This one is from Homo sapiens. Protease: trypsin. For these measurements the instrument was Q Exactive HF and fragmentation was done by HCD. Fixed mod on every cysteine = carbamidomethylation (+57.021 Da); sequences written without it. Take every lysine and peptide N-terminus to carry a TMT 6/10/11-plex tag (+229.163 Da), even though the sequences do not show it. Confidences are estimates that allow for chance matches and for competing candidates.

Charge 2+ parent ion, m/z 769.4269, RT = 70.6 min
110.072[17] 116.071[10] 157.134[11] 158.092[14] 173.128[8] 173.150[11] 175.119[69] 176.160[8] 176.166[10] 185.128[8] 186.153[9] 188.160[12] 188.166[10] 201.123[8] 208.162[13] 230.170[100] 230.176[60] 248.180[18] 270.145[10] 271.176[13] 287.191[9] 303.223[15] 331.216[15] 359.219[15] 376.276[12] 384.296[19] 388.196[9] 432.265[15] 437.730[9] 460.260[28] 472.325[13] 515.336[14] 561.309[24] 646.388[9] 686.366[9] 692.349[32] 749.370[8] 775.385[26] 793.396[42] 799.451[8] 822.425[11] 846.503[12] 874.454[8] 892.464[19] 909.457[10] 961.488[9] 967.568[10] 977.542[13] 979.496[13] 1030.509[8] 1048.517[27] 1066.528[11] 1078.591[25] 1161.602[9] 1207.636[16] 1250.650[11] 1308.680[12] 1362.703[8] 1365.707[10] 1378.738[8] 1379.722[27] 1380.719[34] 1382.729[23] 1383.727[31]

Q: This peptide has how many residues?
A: The peptide is 12 residues long.

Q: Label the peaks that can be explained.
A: whole tag at 230.17, y1 at 175.12, b5 at 793.40, b4 at 692.35, b2 at 460.26, b8-H2O at 1048.52, b5-H2O at 775.39, y10 at 1078.59, b3 at 561.31, b6 at 892.46, y11 at 1207.64, b1 at 331.22, a1 at 303.22, a2 at 432.27, y1-NH3 at 158.09, b7 at 979.50, y2-NH3 at 271.18, y4 at 472.33, y9 at 977.54, y8 at 846.50, b8 at 1066.53, b10 at 1250.65, int(LA-CO) at 157.13, b7-H2O at 961.49, b9-H2O at 1161.60, y6 at 646.39, int(TV) at 201.12, int(LA) at 185.13, b6-H2O at 874.45, int(TV-CO) at 173.13

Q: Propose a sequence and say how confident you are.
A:
- TETMTVSSLAIR [99%]

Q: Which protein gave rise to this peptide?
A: Band 4.1-like protein 1 (EPB41L1, Q9H4G0), residues 697 to 708.

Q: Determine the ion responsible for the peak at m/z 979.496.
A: Ion: b7. m/z: 979.496. Corresponds to the first 7 residues (TETMTVS), charge 1+.